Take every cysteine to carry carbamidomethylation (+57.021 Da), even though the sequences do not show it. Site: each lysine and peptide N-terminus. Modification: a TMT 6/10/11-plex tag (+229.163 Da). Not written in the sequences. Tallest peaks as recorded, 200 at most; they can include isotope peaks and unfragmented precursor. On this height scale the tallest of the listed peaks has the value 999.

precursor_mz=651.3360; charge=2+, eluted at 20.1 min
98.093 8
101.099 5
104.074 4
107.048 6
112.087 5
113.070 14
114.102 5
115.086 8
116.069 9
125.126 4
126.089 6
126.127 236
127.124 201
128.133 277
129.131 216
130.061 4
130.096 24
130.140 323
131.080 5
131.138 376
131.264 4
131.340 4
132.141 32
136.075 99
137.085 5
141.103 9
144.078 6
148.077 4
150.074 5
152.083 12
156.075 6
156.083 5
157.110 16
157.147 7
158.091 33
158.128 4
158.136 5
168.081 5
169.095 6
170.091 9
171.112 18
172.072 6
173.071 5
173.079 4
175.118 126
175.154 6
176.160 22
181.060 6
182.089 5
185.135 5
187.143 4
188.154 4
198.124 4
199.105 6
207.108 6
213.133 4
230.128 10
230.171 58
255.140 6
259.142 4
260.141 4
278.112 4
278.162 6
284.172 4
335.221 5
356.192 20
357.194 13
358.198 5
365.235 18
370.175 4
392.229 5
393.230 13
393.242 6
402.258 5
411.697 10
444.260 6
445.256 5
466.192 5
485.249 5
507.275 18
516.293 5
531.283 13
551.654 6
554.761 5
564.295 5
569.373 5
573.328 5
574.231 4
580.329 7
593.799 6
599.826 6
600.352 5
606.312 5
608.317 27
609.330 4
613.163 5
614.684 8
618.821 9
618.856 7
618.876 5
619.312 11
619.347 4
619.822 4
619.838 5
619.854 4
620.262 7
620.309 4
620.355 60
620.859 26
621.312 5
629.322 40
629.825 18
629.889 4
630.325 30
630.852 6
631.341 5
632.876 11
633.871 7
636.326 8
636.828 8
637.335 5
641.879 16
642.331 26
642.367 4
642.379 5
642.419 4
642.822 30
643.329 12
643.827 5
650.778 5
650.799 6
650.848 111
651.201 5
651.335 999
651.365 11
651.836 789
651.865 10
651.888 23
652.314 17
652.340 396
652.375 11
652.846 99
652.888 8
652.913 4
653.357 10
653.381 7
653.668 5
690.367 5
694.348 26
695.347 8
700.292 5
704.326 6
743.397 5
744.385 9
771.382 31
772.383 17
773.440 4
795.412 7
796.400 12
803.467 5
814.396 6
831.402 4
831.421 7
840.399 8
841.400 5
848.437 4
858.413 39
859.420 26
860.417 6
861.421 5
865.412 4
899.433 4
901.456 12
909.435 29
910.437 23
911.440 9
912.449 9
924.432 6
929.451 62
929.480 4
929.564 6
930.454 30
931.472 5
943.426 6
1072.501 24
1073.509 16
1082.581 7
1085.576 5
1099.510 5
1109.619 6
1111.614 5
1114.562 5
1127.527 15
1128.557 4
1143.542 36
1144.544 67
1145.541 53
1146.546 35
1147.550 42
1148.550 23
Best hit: YNTYSAPTR [99%]
Elemental formula: C55[13C]4H89N14[15N]O18 | Calculated monoisotopic mass: 1300.6615 Da | Precursor mass error: -3.1 ppm | Share of listed intensity explained: 68% | Bonds covered: 7 of 8 | Neutral mass: 1300.657 Da
Identified fragments: 175.118 (y1), 444.260 (y4), 531.283 (y5), 694.348 (y6), 909.435 (y8), 393.230 (b1), 507.275 (b2), 608.317 (b3), 771.382 (b4), 858.413 (b5), 929.451 (b6), 158.091 (y1-NH3), 259.142 (y2-NH3), 356.192 (y3-NH3), 840.399 (b5-H2O), 365.235 (a1), 580.329 (a3), 901.456 (a6), 642.331 (prec-H2O²⁺), 642.822 (prec-NH3²⁺), 651.335 (prec²⁺), 141.103 (int(AP-CO)), 169.095 (int(AP)), 171.112 (int(PT-CO)), 199.105 (int(PT)), 466.192 (int(NTYS)), 112.087 (immonium R-NH3), 136.075 (immonium Y), 126.127 (reporter ion), 127.124 (reporter ion), 128.133 (reporter ion), 129.131 (reporter ion), 130.140 (reporter ion), 131.138 (reporter ion), 132.141 (reporter ion 13C), 643.329 (prec-NH3²⁺ 13C), 643.827 (prec-NH3²⁺ 13C2), 651.836 (prec²⁺ 13C), 695.347 (y6 13C), 772.383 (b4 13C), 841.400 (b5-H2O 13C), 859.420 (b5 13C), 860.417 (b5 13C2), 861.421 (b5 13C3), 910.437 (y8 13C), 911.440 (y8 13C2), 912.449 (y8 13C3), 930.454 (b6 13C)

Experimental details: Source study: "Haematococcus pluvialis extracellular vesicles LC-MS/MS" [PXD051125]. enzyme=trypsin.